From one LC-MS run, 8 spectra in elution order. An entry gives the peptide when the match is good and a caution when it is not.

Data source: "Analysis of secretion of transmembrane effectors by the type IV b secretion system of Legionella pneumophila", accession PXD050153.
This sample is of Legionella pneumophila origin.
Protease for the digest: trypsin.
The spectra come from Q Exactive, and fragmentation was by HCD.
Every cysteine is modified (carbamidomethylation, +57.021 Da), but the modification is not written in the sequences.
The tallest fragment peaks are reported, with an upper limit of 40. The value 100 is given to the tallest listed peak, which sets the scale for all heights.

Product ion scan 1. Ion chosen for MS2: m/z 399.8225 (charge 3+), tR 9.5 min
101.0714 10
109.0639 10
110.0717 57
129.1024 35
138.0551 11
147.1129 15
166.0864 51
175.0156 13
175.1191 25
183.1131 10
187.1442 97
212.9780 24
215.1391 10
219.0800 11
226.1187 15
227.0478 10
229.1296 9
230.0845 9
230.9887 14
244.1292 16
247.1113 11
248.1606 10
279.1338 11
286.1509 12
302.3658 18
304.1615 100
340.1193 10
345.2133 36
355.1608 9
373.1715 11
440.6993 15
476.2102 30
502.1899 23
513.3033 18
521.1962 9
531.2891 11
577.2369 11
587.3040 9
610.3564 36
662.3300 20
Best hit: none found

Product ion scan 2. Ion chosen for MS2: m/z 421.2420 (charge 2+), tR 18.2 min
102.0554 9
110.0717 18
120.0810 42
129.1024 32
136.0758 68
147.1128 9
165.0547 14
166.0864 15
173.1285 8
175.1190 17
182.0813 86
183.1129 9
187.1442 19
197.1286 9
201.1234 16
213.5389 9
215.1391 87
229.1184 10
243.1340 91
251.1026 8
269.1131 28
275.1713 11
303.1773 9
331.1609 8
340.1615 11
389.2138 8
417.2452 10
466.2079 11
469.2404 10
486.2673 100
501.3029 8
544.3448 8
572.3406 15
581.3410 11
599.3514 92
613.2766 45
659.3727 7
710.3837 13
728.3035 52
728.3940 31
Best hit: LELPNGAK [99%]
Molecular formula: C37H64N10O12
Organism: Legionella pneumophila
Fragment assignments:
147.1128,y1+
275.1713,y3+
389.2138,y4+
486.2673,y5+
599.3514,y6+
728.3940,y7+
243.1340,b2+
129.1024,y1-H2O+
201.1234,y2-NH3+
469.2404,y5-NH3+
710.3837,y7-H2O+
215.1391,a2+
340.1615,internal-PNGA
102.0554,immonium E

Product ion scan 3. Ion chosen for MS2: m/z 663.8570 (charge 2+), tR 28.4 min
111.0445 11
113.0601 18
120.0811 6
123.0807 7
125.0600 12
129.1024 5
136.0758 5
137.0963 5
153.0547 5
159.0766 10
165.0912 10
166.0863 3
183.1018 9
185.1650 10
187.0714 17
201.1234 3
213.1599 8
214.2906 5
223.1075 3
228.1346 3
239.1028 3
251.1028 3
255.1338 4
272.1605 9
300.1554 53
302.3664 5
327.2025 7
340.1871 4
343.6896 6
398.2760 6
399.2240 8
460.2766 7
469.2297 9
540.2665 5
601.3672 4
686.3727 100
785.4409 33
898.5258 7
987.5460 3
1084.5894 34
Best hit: unknown

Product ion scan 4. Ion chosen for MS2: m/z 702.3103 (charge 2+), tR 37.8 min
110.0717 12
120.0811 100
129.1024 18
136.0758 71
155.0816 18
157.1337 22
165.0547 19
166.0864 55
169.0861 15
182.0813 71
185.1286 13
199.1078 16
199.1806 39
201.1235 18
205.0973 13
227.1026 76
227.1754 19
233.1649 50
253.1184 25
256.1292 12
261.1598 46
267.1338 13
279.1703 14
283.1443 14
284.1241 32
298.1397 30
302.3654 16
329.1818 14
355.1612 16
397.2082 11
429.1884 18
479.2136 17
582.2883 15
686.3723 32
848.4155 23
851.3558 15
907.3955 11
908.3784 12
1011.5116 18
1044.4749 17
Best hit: not identified

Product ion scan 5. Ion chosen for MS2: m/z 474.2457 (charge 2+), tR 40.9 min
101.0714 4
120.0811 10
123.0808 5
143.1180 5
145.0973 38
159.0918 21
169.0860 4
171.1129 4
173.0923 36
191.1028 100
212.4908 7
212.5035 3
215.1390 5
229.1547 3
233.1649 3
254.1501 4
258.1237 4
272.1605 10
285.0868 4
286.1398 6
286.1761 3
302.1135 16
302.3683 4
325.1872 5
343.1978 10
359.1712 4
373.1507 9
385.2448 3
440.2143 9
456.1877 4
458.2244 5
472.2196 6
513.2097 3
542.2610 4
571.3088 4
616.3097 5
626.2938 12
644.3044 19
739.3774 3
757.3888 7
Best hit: not identified

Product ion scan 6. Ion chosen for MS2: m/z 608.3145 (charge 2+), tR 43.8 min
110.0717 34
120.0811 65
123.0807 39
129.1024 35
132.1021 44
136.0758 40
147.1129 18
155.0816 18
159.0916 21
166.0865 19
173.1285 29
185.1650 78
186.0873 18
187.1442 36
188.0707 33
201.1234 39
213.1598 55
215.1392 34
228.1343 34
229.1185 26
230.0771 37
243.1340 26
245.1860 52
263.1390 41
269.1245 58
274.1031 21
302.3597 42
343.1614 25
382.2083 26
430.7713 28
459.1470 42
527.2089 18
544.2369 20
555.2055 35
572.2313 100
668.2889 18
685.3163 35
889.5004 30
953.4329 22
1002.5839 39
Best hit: no reliable match

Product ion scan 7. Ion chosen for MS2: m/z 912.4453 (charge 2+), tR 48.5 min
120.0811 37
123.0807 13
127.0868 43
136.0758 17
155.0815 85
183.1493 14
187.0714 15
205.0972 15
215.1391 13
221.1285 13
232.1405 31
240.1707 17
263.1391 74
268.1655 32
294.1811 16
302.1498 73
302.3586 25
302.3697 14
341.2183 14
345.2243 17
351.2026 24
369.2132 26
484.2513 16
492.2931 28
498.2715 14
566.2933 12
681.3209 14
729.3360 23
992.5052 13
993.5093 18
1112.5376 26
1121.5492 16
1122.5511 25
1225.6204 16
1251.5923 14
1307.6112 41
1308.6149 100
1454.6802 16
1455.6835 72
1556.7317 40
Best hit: no confident match

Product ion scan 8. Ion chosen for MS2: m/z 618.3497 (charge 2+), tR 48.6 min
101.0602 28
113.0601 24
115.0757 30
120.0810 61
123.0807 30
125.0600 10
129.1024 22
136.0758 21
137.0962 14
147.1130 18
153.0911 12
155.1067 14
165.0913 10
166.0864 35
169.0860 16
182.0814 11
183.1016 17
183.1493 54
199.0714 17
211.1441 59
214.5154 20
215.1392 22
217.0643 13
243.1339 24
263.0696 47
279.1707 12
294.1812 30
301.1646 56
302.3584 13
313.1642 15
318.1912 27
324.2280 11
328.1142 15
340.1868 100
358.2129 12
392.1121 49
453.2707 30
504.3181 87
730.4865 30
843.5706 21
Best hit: not identified